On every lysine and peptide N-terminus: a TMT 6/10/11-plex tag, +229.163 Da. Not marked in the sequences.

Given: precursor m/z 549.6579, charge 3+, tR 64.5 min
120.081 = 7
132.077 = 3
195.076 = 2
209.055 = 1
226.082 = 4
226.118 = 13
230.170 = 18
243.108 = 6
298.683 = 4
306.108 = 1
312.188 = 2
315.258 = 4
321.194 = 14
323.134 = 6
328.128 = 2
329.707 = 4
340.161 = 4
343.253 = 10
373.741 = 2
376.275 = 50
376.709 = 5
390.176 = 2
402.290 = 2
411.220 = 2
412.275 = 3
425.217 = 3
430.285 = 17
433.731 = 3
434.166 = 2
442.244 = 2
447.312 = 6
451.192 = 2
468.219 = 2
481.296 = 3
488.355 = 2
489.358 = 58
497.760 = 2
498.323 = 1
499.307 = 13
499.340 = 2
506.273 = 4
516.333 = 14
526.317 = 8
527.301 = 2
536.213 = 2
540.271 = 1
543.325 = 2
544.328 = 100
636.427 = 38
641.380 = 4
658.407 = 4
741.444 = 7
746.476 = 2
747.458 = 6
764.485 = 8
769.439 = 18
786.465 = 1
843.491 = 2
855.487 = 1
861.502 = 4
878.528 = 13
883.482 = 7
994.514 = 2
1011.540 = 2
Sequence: LSNPQNQFLK (0.99)
Modifications: only the fixed ones
Elemental formula: C69[13C]8H125N17[15N]2O20
Calculated mass: 1645.9557 Da
Intensity explained: 79%
Cleavages seen: 9 of 9
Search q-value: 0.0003
Residues whose order the peaks leave open: none
Fragment ions:
- immonium F, 120.081
- int PQ, 226.118
- intact tag, 230.170
- int QN, 243.108
- a1, 315.258
- int NPQ, 340.161
- b1, 343.253
- y1, 376.275
- int NQF, 390.176
- a2, 402.290
- b2-H2O, 412.275
- b2, 430.285
- int PQNQ, 468.219
- y2, 489.358
- a3, 516.333
- b3-H2O, 526.317
- b3-NH3, 527.301
- b3, 544.328
- y3, 636.427
- b4, 641.380
- a5, 741.444
- y4-H2O, 746.476
- y4-NH3, 747.458
- y4, 764.485
- b5, 769.439
- a6, 855.487
- y5-NH3, 861.502
- y5, 878.528
- b6, 883.482
- b7-NH3, 994.514
- b7, 1011.540

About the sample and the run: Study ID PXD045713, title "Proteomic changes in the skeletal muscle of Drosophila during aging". Source organism: Drosophila melanogaster. The sample: run type: fraction series; strain: w1118; material: thorax (skeletal muscle), male; mixed conditions: age 1 week and 8 weeks; fraction: 4. Proteolysis was carried out with trypsin. MS instrument: Orbitrap Fusion | fragmentation: HCD.